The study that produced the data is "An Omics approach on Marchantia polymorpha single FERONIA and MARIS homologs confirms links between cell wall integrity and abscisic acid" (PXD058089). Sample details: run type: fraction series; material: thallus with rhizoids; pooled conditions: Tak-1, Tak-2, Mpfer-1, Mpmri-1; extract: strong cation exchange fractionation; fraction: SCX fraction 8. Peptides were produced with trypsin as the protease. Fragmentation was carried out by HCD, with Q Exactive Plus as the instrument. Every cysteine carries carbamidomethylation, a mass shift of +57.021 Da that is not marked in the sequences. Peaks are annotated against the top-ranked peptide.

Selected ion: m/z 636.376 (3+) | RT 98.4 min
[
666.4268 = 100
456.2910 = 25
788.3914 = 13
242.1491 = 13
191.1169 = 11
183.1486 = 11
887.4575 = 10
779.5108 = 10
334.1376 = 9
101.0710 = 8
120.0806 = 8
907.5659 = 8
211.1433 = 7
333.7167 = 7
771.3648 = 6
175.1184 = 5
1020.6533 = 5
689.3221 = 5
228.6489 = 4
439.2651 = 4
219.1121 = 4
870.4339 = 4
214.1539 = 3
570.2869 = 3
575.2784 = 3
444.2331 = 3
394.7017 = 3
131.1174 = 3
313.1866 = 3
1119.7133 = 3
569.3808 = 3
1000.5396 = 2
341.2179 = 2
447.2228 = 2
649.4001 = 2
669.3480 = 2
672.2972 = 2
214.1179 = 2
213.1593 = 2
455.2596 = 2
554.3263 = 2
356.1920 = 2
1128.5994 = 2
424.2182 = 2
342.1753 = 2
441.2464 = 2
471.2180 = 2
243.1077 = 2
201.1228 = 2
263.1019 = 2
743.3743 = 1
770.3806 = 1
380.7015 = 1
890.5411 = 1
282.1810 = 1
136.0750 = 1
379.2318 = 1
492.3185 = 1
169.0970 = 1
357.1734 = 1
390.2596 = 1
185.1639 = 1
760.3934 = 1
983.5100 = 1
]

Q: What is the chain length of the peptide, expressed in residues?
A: Peptide length = 17 residues.

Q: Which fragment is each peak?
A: 666.4268 y6, 456.2910 y4, 788.3914 b7, 242.1491 int LQ, 191.1169 a2, 183.1486 int IP-CO, 887.4575 b8, 779.5108 y7, 334.1376 b3, 101.0710 immonium Q, 120.0806 immonium F, 907.5659 y8, 211.1433 int IP, 333.7167 y6^2+, 771.3648 b7-NH3, 175.1184 y1, 1020.6533 y9, 689.3221 b6, 228.6489 y4^2+, 439.2651 y4-NH3, 219.1121 b2, 870.4339 b8-NH3, 214.1539 int LQ-CO, 575.2784 b5, 313.1866 int NVV, 1119.7133 y10, 1000.5396 b9, 341.2179 int VIQ, 447.2228 b4, 649.4001 y6-NH3, 672.2972 b6-NH3, 214.1179 int NV, 213.1593 int VI, 455.2596 int LQNV, 356.1920 int LQN, 1128.5994 b10, 342.1753 int QNV, 441.2464 int QNVV, 471.2180 int DLQN, 243.1077 int QN, 263.1019 int FD, 770.3806 b7-H2O, 890.5411 y8-NH3, 282.1810 int LPA, 379.2318 int PLPA, 492.3185 int PLPAL, 169.0970 int PA, 357.1734 int DLQ, 390.2596 y7^2+, 185.1639 int VI-CO, 760.3934 a7, 983.5100 b9-NH3

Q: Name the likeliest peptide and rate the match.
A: AFDLQNVVIQIPLPALR (99%)

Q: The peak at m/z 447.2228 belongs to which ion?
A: The ion at m/z 447.2228 is b4, corresponding to the first 4 residues (AFDL), charge 1+.